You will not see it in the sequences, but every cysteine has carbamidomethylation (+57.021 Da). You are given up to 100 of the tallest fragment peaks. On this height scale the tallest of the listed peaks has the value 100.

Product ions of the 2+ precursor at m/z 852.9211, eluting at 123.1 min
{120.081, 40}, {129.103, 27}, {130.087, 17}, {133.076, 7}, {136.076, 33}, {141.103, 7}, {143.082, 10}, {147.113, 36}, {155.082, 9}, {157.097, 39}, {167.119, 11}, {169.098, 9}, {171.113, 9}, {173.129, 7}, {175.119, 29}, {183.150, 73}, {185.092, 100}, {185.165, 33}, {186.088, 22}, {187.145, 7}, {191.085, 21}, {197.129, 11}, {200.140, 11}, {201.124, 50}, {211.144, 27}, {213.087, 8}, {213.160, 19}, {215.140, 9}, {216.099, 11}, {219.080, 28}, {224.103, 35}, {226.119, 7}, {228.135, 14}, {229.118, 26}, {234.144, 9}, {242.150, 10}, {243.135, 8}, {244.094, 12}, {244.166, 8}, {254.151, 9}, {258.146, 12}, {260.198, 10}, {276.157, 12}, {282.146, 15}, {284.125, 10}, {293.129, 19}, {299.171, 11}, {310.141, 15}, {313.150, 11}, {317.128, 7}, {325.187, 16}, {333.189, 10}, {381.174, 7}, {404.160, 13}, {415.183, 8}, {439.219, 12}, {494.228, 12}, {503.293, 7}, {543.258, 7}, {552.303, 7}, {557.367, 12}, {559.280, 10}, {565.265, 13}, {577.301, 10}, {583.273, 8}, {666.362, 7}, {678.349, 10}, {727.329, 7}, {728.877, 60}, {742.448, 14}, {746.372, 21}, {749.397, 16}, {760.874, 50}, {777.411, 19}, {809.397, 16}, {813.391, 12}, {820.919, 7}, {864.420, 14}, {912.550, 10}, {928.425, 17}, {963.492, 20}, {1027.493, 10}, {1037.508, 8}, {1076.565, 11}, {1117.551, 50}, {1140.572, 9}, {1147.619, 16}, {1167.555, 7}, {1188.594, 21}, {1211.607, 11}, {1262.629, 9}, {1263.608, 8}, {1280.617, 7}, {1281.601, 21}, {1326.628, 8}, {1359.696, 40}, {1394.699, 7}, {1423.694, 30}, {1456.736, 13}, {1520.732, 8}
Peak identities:
147.113 y1 +K
260.198 y2 +I
577.301 y5 +DAM
1117.551 y10
559.280 y10 2+
1188.594 y11 +A
809.397 y15 2+
219.080 b2 +SM
404.160 b4 +GQ
129.103 y1-H2O
130.087 y1-NH3
191.085 a2
Sequences that fit:
1) SMGQIAPDSQIDAMIK	85%
Mods: none; Formula: C71H121N19O25S2; Calculated monoisotopic mass: 1703.8222 Da; Error: +3.2 ppm; Intensity explained: 15%; Backbone bonds with an ion: 8 of 15; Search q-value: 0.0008; Order taken from the database: G3-Q4, P7-I11, D12-M14

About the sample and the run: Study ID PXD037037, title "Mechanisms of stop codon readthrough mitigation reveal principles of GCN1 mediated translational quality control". Species listed for the study: Caenorhabditis elegans and Homo sapiens. Proteins were proteolysed with trypsin. Fragmentation: HCD; instrument: Q Exactive HF.